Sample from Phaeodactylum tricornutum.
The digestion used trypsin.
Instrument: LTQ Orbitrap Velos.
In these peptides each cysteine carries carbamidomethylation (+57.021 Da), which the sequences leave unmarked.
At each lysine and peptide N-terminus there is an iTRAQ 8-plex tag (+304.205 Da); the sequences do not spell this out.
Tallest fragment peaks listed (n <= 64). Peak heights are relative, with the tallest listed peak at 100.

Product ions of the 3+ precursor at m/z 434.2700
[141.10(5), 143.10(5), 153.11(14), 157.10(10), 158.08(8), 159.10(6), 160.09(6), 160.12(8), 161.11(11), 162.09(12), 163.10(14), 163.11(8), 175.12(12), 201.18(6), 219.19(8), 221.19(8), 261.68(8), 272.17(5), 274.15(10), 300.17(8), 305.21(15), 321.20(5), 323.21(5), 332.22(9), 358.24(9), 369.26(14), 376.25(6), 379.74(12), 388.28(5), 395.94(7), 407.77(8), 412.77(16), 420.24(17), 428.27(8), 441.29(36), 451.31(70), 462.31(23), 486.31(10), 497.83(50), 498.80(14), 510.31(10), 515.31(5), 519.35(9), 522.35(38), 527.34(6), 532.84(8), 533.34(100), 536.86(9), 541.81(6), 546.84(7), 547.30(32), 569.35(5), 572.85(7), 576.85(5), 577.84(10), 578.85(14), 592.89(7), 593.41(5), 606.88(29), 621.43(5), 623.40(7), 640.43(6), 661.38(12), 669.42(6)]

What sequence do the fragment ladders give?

Given a precursor m/z of 434.2700 and a charge of 3+, the neutral mass equals 1299.788 Da.

The y series goes from the C-terminus, and its starting value is water plus a proton (19.018):
y1 175.12: +156.10 = R
y2 272.17: +97.05 = P
y3 428.27: +156.10 = R
y4 527.34: +99.07 = V
y5 640.43: +113.09 = L/I
What remains between the final y ion and the whole peptide (MH+)? 660.37 = residues left unassigned

b series | from N-terminus | start H+ (1.007):
b1 420.24: +419.23 = D with the terminal +304.21
b(n) 661.38: +241.14 = maybe L/I + Q; order not shown

Sequence with mass gaps: D[241.14]LVRPR. L is written for L/I.

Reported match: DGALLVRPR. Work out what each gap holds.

GAL accounts for the 241.14 gap (calc. 241.143).
The peptide's calculated mass is 1299.793 Da.

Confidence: 99%
Interpreted peaks: 175.12 -> y1 | 272.17 -> y2 | 305.21 -> intact tag | 412.77 -> y7^2 | 420.24 -> b1 | 428.27 -> y3 | 441.29 -> y8^2 | 510.31 -> y4-NH3 | 515.31 -> b7^2 | 527.34 -> y4 | 623.40 -> y5-NH3 | 640.43 -> y5 | 661.38 -> b4